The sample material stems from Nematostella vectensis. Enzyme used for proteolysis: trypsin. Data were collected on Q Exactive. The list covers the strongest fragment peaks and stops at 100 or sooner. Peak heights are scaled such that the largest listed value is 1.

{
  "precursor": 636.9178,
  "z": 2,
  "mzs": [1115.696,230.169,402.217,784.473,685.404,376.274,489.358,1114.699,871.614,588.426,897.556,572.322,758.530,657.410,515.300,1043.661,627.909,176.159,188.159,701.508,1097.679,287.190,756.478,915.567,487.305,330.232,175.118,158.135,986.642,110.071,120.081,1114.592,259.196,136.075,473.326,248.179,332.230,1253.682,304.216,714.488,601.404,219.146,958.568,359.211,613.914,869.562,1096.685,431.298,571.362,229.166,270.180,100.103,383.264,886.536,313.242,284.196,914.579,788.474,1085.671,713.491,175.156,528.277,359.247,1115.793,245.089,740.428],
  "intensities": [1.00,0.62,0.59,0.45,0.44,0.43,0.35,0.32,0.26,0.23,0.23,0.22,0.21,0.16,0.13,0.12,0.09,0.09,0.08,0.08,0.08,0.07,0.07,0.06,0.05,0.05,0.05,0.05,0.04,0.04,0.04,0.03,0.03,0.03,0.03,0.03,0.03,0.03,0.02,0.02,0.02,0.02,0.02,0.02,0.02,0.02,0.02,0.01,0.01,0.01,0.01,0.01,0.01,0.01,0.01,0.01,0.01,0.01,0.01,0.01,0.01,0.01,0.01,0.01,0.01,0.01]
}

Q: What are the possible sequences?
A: (tmt)-GDLGLVLK(tmt) - 0.99

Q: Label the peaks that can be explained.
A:
  230.169 tag ion
  259.196 a1+
  270.180 internal GLV
  284.196 internal LGL
  287.190 b1+
  359.247 y1-NH3+
  376.274 y1+
  383.264 internal LGLV
  402.217 b2+
  487.305 a3+
  489.358 y2+
  515.300 b3+
  572.322 b4+
  588.426 y3+
  627.909 precursor-H2O++
  657.410 a5+
  685.404 b5+
  701.508 y4+
  756.478 a6+
  758.530 y5+
  784.473 b6+
  869.562 a7+
  871.614 y6+
  897.556 b7+
  986.642 y7+

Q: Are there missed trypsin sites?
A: Missed cleavages: none.

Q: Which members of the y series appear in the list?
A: y1, y2, y3, y4, y5, y6 and y7.

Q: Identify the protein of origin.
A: Calnexin (NEMVEDRAFT_v1g80092, A7RFV3), residues 34 to 41.